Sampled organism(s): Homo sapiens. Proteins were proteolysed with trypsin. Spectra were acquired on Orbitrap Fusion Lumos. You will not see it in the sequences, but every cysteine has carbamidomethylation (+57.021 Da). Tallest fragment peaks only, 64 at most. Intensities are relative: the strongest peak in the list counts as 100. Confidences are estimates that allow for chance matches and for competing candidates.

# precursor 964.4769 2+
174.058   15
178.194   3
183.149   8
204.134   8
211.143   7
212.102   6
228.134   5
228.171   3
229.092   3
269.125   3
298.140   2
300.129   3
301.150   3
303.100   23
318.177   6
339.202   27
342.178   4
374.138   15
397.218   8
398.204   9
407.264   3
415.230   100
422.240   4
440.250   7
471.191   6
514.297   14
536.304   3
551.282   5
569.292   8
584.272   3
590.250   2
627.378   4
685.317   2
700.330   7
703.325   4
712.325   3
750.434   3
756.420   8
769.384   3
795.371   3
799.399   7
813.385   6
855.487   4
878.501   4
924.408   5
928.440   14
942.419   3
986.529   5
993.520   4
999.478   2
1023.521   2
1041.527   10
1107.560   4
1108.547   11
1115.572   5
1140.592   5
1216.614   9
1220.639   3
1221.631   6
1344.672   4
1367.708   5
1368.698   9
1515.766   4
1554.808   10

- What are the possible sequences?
  #1 [Acetyl]-MEAPLQTEMVELVPNGK (99%)

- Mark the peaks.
  y2+ 204.134
y3+ 318.177
y4+ 415.230
y5+ 514.297
y6+ 627.378
y7+ 756.420
y8+ 855.487
y9+ 986.529
y10+ 1115.572
y11+ 1216.614
y12+ 1344.672
y14+ 1554.808
b1+ 174.058
b2+ 303.100
b3+ 374.138
b4+ 471.191
b5+ 584.272
b6+ 712.325
b7+ 813.385
b8+ 942.419
y3-NH3+ 301.150
y4-H2O+ 397.218
y4-NH3+ 398.204
b7-H2O+ 795.371
b8-H2O+ 924.408
int(PL-CO) 183.149
int(PL) 211.143
int(PN) 212.102
int(PNG) 269.125
int(EAP) 298.140
int(PLQ) 339.202
int(PLQT) 440.250
int(PLQTE) 569.292
int(PLQTEM) 700.330
Likely co-fragmented peptide: INNAFFLNDQTLEFLK (2+, m/z 964.00): b2+ 228.134, b3+ 342.178, y3+ 407.264, y4+ 536.304, y6+ 750.434, y8+ 993.520, y9+ 1107.560, y10+ 1220.639, y11+ 1367.708